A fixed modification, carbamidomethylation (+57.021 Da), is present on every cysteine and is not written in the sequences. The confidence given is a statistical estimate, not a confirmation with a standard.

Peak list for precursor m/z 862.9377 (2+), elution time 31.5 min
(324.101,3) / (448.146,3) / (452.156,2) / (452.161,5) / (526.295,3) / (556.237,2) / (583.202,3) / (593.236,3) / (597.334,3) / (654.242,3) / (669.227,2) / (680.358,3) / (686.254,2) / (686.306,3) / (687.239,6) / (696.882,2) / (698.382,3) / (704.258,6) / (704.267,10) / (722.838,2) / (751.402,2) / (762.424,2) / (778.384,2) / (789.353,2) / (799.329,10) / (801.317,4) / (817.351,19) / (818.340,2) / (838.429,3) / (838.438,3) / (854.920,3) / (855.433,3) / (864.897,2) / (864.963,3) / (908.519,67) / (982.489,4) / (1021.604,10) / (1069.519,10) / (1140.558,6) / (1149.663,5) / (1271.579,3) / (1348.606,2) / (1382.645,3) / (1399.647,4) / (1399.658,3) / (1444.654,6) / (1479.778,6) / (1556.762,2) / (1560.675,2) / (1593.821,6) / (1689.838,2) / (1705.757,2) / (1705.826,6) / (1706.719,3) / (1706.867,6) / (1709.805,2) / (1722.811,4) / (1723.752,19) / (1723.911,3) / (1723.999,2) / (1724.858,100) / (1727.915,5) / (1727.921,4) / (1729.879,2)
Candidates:
  MNSDQQIPLTAQ(deam)HLK: 70%
Precursor neutral mass: 1723.861 Da
Assignments:
* 1724.858 = p
* 908.519 = y8
* 817.351 = b7
* 704.267 = b6
* 1021.604 = y9
* 1479.778 = y13
* 687.239 = b6-NH3
* 1593.821 = y14
* 1149.663 = y10
* 597.334 = y5
* 526.295 = y4
* 698.382 = y6
* 448.146 = b4
* 789.353 = a7
* 696.882 = y12 2+
* 686.254 = b6-H2O

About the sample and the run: Sample source (organism): Chryseobacterium nematophagum. Digested with trypsin. Acquisition instrument: timsTOF HT.